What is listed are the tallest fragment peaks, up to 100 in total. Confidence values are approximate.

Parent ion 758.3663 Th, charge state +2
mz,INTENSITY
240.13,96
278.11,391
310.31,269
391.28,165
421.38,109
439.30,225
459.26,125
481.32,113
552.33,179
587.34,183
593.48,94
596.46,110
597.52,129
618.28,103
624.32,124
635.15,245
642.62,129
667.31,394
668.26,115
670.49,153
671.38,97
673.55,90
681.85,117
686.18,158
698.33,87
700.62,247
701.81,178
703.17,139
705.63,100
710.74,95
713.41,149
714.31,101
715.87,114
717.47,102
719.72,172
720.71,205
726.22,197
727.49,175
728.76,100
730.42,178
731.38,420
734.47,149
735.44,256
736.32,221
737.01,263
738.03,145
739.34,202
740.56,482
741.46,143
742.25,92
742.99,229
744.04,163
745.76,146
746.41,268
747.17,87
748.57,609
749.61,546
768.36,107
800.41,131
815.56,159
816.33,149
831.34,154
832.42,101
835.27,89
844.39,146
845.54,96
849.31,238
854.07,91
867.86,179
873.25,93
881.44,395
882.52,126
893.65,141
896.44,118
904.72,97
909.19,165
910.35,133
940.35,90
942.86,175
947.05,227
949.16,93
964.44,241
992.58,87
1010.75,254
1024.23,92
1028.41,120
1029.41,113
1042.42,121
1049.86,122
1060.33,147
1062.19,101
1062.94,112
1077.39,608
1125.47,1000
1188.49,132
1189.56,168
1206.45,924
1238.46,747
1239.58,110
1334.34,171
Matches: {"YNIDEITDIEKY": "99%"}
Theoretical neutral mass: 1514.7141 Da
Error: +2.6 ppm
Precursor neutral mass: 1514.718 Da
Stretches of unproven order: Y1-N2, D4-E5, K11-Y12
Peaks accounted for:
| m/z | ion |
|---|---|
| 1125.47 | y9 |
| 1206.45 | b10 |
| 1238.46 | y10 |
| 1077.39 | b9 |
| 731.38 | b6-NH3 |
| 881.44 | y7 |
| 667.31 | y5 |
| 278.11 | b2 |
| 310.31 | y2 |
| 635.15 | b5 |
| 964.44 | b8 |
| 849.31 | b7 |
| 439.30 | y3 |
| 552.33 | y4 |
| 1189.56 | b10-NH3 |
| 391.28 | b3 |
| 831.34 | b7-H2O |
| 1188.49 | b10-H2O |
| 882.52 | y7 M+1 |
| 668.26 | y5 M+1 |
| 1239.58 | y10 M+1 |
| 768.36 | y6 |
| 618.28 | b5-NH3 |
| 832.42 | b7-H2O M+1 |

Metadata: Species listed for the study: Bathymodiolus thermophilus and Bathymodiolus azoricus. Conditions of this sample: material: gill tissue. Digestion of the proteins employed trypsin. Low-resolution MS/MS; allow 0.5 m/z on fragment masses.